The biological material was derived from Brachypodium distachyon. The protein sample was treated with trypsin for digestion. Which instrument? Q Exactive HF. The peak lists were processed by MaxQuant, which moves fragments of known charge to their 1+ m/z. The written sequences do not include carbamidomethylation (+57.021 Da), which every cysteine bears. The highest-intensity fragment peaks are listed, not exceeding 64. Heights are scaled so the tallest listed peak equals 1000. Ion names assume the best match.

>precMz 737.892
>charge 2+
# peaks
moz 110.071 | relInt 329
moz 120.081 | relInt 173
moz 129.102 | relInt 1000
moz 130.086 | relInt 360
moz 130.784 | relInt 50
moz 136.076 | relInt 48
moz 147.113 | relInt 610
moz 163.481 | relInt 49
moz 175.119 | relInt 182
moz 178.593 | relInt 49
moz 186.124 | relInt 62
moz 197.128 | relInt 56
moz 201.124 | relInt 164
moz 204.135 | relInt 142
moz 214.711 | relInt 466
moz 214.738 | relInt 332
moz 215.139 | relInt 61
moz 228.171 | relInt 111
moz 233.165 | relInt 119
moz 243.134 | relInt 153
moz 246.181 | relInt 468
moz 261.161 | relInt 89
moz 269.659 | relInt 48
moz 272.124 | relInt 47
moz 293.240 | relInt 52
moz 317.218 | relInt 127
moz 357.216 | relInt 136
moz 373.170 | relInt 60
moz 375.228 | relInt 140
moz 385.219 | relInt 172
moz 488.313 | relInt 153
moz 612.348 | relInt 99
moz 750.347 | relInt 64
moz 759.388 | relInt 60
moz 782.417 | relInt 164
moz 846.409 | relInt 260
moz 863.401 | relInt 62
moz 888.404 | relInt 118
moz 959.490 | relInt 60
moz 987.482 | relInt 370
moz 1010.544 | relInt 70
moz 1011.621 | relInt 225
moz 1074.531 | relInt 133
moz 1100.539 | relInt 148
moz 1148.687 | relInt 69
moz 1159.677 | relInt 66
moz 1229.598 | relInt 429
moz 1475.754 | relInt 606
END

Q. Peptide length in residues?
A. Number of residues: 13.

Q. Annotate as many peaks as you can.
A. y1 +K 147.113 | y2 +V 246.181 | y3 +E 375.228 | y4 +L 488.313 | b3 +RID 385.219 | b8 888.404 | b9 +V 987.482 | b10 +L 1100.539 | b11 +E 1229.598 | y1-18 129.102 | y1-17 130.086 | y2-18 228.171 | y3-18 357.216

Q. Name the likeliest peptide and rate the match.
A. RIDTGEESVLEVK, almost certain, 99%

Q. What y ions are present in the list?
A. y1, y2, y3 and y4.